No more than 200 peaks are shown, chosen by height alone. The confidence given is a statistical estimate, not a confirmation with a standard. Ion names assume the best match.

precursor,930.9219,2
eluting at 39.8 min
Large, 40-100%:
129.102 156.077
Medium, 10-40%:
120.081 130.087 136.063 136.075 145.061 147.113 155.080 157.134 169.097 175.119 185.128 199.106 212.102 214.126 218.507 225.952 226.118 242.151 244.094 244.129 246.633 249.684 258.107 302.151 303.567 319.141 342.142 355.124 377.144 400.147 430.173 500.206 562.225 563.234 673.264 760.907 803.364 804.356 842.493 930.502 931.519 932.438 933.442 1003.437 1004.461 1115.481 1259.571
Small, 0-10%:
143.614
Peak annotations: y1 at 156.077 | y2 at 319.141 | y4 at 562.225 | y6 at 803.364 | y8 at 1003.437 | y11 at 1259.571 | b2 at 185.128 | b3 at 242.151 | y3-18 at 430.173 | y5-17 at 673.264 | a2 at 157.134 | int. GS at 145.061 | int. NE at 244.094 | int. EGA at 258.107 | Imm-Y at 136.075 | y4 isotope at 563.234
Rank 1: AIGSGSEGAQAELQNEYH
Conf.: 90%
Modified residues: none
Formula: C77H117N23O31
Calculated mass: 1859.8286 Da
Precursor error: +0.4 ppm
Explained intensity: 44%
Backbone bonds with an ion: 8 of 17
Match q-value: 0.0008
Observed mass: 1859.829 Da
Specificity: one end was not made by the enzyme
Order not fixed by the main ion series: A1-I2, S4-E7, G8-Q10, A11-E12, L13-Q14, N15-E16

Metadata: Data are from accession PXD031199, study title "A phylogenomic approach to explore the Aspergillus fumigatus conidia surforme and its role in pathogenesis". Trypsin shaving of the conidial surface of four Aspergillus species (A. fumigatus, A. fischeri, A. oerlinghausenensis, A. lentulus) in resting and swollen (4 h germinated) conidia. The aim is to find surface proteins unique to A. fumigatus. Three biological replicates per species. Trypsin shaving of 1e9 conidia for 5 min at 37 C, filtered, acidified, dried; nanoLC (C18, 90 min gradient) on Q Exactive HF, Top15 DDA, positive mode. Recorded for this sample: material: conidial surface peptides (trypsin shaving); medium: potato dextrose agar. Protein cleavage by trypsin. Spectra from Q Exactive HF.